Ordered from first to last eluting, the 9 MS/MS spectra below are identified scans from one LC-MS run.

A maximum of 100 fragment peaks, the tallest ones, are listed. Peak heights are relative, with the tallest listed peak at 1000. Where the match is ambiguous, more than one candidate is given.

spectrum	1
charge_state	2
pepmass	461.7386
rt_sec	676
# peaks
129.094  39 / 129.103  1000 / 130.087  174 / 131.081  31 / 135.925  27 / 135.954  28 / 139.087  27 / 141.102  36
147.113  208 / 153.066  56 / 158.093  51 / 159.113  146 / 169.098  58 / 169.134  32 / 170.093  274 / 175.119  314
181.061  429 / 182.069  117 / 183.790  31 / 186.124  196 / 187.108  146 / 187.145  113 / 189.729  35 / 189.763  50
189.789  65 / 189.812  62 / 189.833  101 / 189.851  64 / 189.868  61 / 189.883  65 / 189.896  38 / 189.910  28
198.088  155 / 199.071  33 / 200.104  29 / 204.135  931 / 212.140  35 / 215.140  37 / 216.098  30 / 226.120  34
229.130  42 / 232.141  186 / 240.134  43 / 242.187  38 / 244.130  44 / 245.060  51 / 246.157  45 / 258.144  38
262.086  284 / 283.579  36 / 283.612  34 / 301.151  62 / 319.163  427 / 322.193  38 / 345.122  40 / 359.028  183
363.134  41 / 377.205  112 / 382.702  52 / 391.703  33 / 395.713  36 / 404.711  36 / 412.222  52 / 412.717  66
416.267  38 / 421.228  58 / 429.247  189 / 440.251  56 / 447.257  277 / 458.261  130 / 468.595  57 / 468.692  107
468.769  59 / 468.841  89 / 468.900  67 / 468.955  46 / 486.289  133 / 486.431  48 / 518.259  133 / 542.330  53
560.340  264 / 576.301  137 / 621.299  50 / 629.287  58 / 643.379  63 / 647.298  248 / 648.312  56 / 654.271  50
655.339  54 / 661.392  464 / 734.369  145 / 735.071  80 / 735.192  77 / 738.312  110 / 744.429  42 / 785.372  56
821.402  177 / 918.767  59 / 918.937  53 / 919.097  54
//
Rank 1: NM[Oxidation]TLKDGK (very strong, 99%)
Chemical formula: C37H67N11O14S
Theoretical neutral mass: 921.4590 Da
Observed mass: 921.463 Da
Labelled peaks: 129.103 y1-H2O; 204.135 y2; 661.392 y6; 319.163 y3; 262.086 b2; 447.257 y4; 560.340 y5; 147.113 y1; 186.124 y2-H2O; 429.247 y4-H2O; 130.087 y1-NH3; 198.088 b2-CH4SO; 187.108 y2-NH3; 458.261 int TLKD; 643.379 y6-H2O; 301.151 y3-H2O; 655.339 b6-CH4SO; 542.330 y5-H2O; 412.222 b4-CH4SO; 245.060 b2-NH3; 744.429 y7-CH4SO; 363.134 b3; 345.122 b3-H2O; 322.193 y6-H2O 2+; 404.711 y7 2+; 395.713 y7-H2O 2+

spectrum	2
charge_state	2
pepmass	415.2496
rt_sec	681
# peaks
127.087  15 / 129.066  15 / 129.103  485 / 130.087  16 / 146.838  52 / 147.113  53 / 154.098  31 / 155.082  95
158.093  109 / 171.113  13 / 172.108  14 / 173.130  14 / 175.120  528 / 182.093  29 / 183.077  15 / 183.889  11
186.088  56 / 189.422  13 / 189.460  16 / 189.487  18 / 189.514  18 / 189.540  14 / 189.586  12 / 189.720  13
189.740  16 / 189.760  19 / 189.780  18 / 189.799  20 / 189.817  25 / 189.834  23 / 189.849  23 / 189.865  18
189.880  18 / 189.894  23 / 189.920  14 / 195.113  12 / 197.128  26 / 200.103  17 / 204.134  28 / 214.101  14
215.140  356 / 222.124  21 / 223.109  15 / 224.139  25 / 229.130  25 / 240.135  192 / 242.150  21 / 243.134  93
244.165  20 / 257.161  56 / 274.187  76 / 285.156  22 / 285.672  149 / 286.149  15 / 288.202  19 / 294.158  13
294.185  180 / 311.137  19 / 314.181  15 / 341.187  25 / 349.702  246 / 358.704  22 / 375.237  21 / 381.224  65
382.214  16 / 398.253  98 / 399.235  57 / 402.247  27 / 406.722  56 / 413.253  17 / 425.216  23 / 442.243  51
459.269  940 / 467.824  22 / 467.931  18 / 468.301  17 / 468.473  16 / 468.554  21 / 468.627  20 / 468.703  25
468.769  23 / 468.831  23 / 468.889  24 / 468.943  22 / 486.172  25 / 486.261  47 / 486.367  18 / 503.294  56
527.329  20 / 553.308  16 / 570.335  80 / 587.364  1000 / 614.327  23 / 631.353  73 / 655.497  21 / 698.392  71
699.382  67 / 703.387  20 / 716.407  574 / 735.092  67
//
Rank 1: IEKGQVR (very strong, 99%)
Chemical formula: C35H64N12O11
Theoretical neutral mass: 828.4818 Da
Observed mass: 828.485 Da
Labelled peaks: 587.364 y5; 459.269 y4; 716.407 y6; 175.120 y1; 215.140 a2; 349.702 y6-H2O 2+; 294.185 y5 2+; 285.672 y5-NH3 2+; 158.093 y1-NH3; 243.134 b2; 570.335 y5-NH3; 274.187 y2; 698.392 y6-H2O; 699.382 y6-NH3; 186.088 int GQ; 257.161 y2-NH3; 442.243 y4-NH3; 402.247 y3; 358.704 y6 2+; 285.156 int GQV; 413.253 int KGQV; 314.181 int KGQ

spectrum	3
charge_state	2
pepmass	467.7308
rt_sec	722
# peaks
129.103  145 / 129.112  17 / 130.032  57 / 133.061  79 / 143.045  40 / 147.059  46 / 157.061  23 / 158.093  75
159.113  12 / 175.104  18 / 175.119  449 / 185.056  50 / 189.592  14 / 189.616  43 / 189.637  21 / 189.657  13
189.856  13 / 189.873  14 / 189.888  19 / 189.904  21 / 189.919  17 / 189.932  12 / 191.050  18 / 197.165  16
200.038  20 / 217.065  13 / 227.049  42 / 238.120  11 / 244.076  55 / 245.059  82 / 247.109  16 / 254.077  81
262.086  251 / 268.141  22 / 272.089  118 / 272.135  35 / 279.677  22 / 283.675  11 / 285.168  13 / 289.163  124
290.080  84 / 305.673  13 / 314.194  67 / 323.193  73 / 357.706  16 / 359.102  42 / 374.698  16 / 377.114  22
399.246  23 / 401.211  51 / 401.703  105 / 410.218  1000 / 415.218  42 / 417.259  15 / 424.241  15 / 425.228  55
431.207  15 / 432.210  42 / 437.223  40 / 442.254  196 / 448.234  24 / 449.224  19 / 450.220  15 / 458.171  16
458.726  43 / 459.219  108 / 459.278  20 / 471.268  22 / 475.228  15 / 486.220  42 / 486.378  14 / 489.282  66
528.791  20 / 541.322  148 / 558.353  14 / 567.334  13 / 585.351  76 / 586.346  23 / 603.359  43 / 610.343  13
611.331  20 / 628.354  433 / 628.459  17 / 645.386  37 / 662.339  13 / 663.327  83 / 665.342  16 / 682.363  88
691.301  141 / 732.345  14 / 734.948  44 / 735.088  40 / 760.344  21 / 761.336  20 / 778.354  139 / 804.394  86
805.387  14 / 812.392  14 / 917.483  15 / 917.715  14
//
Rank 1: DC[+71.0371]SVQRR (strong, 90%)
Observed mass: 933.447 Da
Labelled peaks: 410.218 y6 2+; 175.119 y1; 628.354 y5-NH3; 262.086 a2; 442.254 y3-NH3; 541.322 y4-NH3; 459.219 p-NH3 2+; 401.703 y6-NH3 2+; 290.080 b2; 158.093 y1-NH3; 323.193 y5 2+; 314.194 y2-NH3; 401.211 y6-H2O 2+; 458.726 p-H2O 2+; 359.102 b3-H2O; 645.386 y5; 377.114 b3; 471.268 int SVQR; 279.677 y4 2+; 760.344 b6; 459.278 y3; 458.171 b4-H2O; 558.353 y4; 732.345 a6; 285.168 int QR

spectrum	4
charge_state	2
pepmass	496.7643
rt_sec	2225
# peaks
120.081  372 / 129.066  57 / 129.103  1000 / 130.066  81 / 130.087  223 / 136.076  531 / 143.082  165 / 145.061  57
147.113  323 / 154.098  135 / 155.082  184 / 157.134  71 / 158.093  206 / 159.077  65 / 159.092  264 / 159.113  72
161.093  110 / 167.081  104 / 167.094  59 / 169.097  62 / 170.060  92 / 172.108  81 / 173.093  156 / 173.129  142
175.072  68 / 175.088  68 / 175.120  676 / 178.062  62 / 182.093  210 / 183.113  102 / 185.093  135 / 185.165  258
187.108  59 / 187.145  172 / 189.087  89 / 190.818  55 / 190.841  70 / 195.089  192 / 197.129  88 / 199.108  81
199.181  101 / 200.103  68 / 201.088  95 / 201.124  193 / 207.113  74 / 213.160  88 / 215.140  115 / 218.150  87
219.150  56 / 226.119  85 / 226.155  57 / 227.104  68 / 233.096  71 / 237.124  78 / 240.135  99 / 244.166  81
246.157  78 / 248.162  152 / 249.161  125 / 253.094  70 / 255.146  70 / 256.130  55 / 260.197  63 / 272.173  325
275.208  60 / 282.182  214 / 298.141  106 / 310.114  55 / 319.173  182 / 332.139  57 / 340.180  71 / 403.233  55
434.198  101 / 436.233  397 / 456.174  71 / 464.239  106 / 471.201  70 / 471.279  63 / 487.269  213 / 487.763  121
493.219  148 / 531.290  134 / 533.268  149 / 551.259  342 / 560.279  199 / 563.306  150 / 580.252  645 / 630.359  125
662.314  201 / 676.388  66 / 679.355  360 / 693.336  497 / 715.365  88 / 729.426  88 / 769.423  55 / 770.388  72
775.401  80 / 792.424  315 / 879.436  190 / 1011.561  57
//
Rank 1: LSVLSSGC[+71.0371]R (strong, 90%)
Observed mass: 991.514 Da
Labelled peaks: 175.120 y1; 580.252 y5; 693.336 y6; 282.182 b3-H2O; 158.093 y1-NH3; 201.124 b2; 879.436 y8; 493.219 y4; 173.129 a2; 487.763 p-H2O 2+; 183.113 b2-H2O; 332.139 y2-NH3

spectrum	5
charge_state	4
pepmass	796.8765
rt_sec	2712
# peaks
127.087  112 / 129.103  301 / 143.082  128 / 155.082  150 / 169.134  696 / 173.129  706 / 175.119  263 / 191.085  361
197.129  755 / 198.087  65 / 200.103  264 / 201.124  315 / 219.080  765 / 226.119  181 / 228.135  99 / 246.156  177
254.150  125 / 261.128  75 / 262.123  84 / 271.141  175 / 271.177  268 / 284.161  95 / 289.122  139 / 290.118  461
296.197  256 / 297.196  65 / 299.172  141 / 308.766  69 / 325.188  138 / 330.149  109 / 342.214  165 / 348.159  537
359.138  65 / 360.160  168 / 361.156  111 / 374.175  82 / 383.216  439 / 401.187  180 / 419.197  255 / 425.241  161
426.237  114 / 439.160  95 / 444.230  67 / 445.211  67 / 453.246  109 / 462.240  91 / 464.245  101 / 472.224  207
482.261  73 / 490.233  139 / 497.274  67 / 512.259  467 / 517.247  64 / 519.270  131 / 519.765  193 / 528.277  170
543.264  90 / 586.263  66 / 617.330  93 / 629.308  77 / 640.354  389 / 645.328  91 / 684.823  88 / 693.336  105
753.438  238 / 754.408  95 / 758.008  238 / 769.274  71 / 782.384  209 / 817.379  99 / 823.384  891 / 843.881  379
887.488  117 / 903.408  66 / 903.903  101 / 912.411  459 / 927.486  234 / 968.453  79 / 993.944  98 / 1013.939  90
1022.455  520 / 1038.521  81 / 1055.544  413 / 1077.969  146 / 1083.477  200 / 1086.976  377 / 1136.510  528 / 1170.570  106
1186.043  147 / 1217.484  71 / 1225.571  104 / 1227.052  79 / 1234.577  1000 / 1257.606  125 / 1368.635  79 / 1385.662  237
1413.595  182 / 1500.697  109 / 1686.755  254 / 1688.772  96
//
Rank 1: SIM[+15.9949]AAAGVPVVEGYHGEDQSDQC[+71.0371]LKEHAR (strong, 90%)
Observed mass: 3183.477 Da
Labelled peaks: 1234.577 y21 2+; 823.384 y21 3+; 219.080 int M[+15.9949]A; 197.129 int VP; 173.129 a2; 169.134 int VP-CO; 348.159 b3; 1136.510 y19 2+; 1022.455 y17 2+; 512.259 y4; 290.118 int M[+15.9949]AA; 912.411 y15 2+; 383.216 y3; 1055.544 y8; 640.354 y5; 843.881 y14 2+; 1086.976 y18 2+; 191.085 int M[+15.9949]A-CO; 201.124 b2; 200.103 int AAG; 175.119 y1; 296.197 int VPV; 419.197 b4; 1686.755 y14; 758.008 y19 3+; 753.438 y6; 1385.662 y11; 927.486 y7; 472.224 b5-H2O; 519.765 y8-NH3 2+; 401.187 b4-H2O; 246.156 y2; 271.141 int AAAG; 528.277 y8 2+; 425.241 int PVVE; 1186.043 y20 2+; 1077.969 y18-H2O 2+; 299.172 int AAGV; 490.233 b5; 325.188 int AGVP; 519.270 y8-H2O 2+; 143.082 int AA; 1257.606 y10; 254.150 int GVP; 426.237 b5-CH4SO; 361.156 int M[+15.9949]AAA; 1500.697 y12; 330.149 b3-H2O; 1170.570 y9; 693.336 y11 2+; 1225.571 y21-H2O 2+; 903.903 y15-NH3 2+; 464.245 y7 2+; 228.135 int AGV; 993.944 y16 2+; 284.161 b3-CH4SO; 439.160 int HGED; 462.240 a5; 645.328 int PVVEGY; 1013.939 y17-NH3 2+; 543.264 b6-H2O; 684.823 y11-NH3 2+; 1038.521 y8-NH3; 1368.635 y11-NH3; 629.308 y10 2+; 261.128 int IM[+15.9949]; 482.261 int PVVEG; 497.274 b6-CH4SO; 903.408 y15-H2O 2+

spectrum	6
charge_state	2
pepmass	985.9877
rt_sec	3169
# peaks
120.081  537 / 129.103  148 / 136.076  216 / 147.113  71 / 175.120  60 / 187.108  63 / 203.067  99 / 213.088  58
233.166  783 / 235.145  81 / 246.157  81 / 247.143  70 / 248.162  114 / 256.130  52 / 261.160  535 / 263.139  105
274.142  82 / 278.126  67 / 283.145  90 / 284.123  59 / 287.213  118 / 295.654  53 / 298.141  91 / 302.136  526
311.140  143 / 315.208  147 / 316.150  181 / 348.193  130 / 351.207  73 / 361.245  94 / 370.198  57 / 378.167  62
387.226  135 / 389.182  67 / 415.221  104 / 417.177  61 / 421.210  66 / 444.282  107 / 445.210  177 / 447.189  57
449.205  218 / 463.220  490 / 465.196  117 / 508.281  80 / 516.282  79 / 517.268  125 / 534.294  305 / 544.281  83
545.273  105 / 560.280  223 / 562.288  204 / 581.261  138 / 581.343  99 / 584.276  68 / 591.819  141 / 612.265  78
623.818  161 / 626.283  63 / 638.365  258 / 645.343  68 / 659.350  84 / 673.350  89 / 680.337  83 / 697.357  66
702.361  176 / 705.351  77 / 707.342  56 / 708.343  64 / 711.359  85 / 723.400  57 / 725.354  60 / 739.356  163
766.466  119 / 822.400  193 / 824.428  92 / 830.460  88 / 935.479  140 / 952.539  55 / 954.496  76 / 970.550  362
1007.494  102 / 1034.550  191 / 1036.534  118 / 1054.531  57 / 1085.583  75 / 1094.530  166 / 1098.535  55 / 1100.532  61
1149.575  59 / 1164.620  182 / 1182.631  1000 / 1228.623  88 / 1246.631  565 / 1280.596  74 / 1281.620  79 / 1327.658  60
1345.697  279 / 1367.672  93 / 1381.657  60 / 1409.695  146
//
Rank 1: FLSDVYPDGFKGHM[Oxidation]LTK (very strong, 99%)
Chemical formula: C91H135N21O26S
Theoretical neutral mass: 1969.9608 Da
Observed mass: 1969.961 Da
Labelled peaks: 1182.631 y11-CH4SO; 233.166 a2; 1246.631 y11; 120.081 imm. F; 261.160 b2; 302.136 int SDV; 463.220 b4; 970.550 y9-CH4SO; 534.294 a5; 1345.697 y12-CH4SO; 638.365 y6-CH4SO; 136.076 imm. Y; 562.288 b5; 822.400 b7; 1034.550 y9; 316.150 int LSD; 445.210 b4-H2O; 702.361 y6; 623.818 y11 2+; 129.103 y1-H2O; 1409.695 y12; 591.819 y11-CH4SO 2+; 348.193 b3; 465.196 int SDVY; 248.162 y2; 444.282 y4-CH4SO; 545.273 int PDGFK; 415.221 int LSDV; 581.343 y5-CH4SO; 361.245 y3; 298.141 int LSD-H2O; 673.350 y12-CH4SO 2+; 830.460 y7; 1228.623 y11-H2O; 544.281 b5-H2O; 508.281 y4; 705.351 y12 2+; 1085.583 y10-CH4SO; 147.113 y1; 645.343 y5; 697.357 a6; 378.167 int DVY; 417.177 int PDGF; 725.354 b6; 1149.575 y10; 284.123 int SDV-H2O; 707.342 b6-H2O

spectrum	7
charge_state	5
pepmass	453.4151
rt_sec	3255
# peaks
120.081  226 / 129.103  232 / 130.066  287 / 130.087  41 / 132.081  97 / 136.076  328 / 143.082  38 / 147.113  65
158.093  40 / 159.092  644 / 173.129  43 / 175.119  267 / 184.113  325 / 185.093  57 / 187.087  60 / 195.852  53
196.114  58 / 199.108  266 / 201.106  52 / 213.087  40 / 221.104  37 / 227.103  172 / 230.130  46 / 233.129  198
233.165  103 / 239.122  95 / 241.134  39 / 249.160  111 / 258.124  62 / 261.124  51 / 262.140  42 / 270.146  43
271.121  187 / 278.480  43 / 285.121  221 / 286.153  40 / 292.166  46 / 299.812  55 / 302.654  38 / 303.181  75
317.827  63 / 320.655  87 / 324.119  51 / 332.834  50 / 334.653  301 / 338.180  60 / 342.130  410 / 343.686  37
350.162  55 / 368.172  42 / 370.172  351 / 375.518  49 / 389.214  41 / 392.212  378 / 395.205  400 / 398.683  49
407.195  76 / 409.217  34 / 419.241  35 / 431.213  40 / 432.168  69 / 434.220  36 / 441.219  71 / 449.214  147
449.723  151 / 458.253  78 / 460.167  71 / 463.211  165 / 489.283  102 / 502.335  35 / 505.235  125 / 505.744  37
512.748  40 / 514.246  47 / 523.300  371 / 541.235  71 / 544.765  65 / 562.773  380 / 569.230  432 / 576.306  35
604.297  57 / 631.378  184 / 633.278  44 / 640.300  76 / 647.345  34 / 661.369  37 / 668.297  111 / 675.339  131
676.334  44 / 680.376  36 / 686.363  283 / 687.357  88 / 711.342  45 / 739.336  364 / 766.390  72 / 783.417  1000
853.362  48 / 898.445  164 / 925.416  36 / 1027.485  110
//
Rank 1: HM[Oxidation]FHVAWVDPEDPYKGYR (very strong, 99%)
Chemical formula: C105H143N27O28S
Theoretical neutral mass: 2262.0317 Da
Observed mass: 2262.039 Da
Labelled peaks: 783.417 y6; 159.092 imm. W; 569.230 b4; 342.130 int DPE; 395.205 y3; 562.773 y9 2+; 392.212 y6 2+; 523.300 y4; 739.336 b6; 370.172 b6 2+; 136.076 imm. Y; 334.653 b5 2+; 686.363 y5; 175.119 y1; 199.108 int PE-CO; 120.081 imm. F; 285.121 b4 2+; 233.129 int PY-CO; 227.103 int PE; 463.211 b7 2+; 898.445 y7; 449.723 y7 2+; 675.339 b6-CH4SO; 505.235 b4-CH4SO; 668.297 b5; 1027.485 y8; 640.300 a5; 766.390 y6-NH3; 541.235 a4; 432.168 b3; 258.124 int AW; 338.180 y2; 604.297 b5-CH4SO; 185.093 int DP-CO; 261.124 int PY; 324.119 int DPE-H2O; 375.518 y9 3+; 514.246 y8 2+; 230.130 int AW-CO; 292.166 int YK; 711.342 a6; 368.172 b3-CH4SO; 512.748 b8 2+; 213.087 int DP; 158.093 y1-NH3; 343.686 y5 2+; 221.104 b2-CH4SO; 925.416 b7

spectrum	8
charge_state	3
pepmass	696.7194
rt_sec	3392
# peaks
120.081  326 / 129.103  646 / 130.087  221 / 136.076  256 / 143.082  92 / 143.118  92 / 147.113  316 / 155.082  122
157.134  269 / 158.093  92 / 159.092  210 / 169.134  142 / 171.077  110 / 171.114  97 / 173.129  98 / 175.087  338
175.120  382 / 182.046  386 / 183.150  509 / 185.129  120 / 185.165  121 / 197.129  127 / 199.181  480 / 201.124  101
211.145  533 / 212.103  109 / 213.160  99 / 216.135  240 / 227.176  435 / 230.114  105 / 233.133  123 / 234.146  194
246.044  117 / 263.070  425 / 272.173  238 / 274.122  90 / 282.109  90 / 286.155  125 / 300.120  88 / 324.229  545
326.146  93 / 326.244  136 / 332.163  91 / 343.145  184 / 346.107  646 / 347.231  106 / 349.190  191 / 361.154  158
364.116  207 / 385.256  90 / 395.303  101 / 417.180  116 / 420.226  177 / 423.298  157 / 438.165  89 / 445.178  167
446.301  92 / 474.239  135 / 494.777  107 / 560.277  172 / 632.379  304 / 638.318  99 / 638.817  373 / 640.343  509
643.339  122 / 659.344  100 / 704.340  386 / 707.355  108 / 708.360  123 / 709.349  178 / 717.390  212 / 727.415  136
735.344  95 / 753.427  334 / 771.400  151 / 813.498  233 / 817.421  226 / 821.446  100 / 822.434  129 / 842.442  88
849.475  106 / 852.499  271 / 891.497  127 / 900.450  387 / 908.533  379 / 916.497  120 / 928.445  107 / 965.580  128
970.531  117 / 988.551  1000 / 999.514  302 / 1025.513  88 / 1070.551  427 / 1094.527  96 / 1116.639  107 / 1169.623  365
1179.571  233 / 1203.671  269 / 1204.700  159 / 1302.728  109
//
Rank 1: DM[Oxidation]TVPILVSKPPVFTGKDK (very strong, 99%)
Chemical formula: C95H158N22O28S
Theoretical neutral mass: 2087.1337 Da
Observed mass: 2087.136 Da
Labelled peaks: 988.551 y9; 129.103 y1-H2O; 346.107 b3-H2O; 324.229 int PIL; 263.070 b2; 120.081 imm. F; 147.113 y1; 1203.671 y11; 813.498 y15 2+; 130.087 y1-NH3; 364.116 b3; 445.178 b4-H2O; 423.298 int VPIL; 326.244 int ILV; 891.497 y8; 970.531 y9-H2O; 1302.728 y12; 494.777 y9 2+; 1116.639 y10; 821.446 b15 2+; 300.120 b3-CH4SO

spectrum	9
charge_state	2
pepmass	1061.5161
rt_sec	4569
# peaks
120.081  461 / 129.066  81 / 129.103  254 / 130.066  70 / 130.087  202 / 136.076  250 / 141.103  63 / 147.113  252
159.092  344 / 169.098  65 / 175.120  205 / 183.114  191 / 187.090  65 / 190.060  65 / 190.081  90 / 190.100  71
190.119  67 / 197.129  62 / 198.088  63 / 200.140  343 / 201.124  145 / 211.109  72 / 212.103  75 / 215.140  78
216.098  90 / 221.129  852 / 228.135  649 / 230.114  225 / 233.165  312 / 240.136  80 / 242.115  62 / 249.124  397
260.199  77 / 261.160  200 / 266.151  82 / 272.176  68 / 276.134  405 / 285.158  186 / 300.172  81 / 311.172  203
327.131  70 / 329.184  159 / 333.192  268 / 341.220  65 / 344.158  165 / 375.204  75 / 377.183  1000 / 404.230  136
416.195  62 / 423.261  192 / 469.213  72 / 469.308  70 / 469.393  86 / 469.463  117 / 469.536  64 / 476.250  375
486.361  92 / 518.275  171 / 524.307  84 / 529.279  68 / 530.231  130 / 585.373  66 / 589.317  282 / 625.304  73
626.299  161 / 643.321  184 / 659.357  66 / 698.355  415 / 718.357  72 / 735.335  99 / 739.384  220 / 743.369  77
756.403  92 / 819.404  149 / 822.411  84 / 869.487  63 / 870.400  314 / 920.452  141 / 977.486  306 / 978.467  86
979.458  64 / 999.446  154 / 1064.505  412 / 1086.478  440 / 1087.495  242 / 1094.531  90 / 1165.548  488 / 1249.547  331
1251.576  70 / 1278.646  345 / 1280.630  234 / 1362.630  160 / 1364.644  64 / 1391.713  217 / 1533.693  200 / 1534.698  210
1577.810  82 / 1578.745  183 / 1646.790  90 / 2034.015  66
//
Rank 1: TFQVLGNLYSEGDC[+71.0371]TYLK (strong, 90%)
Observed mass: 2121.018 Da
Labelled peaks: 377.183 b3; 221.129 a2; 120.081 imm. F; 1086.478 y9; 698.355 y5; 249.124 b2; 476.250 b4; 1249.547 y10; 870.400 y7; 129.103 y1-H2O; 147.113 y1; 136.076 imm. Y; 1534.698 y13 isotope; 130.087 y1-NH3; 1533.693 y13; 423.261 y3; 285.158 int LGN; 1362.630 y11; 999.446 y8; 1646.790 y14; 524.307 y4; 743.369 b7-NH3; 260.199 y2; 375.204 int FQV; 341.220 int QVL

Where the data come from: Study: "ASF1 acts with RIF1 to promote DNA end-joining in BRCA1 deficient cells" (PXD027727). The sample was taken from Homo sapiens. The proteins had been digested by trypsin. Instrument and fragmentation method: Q Exactive HF, HCD.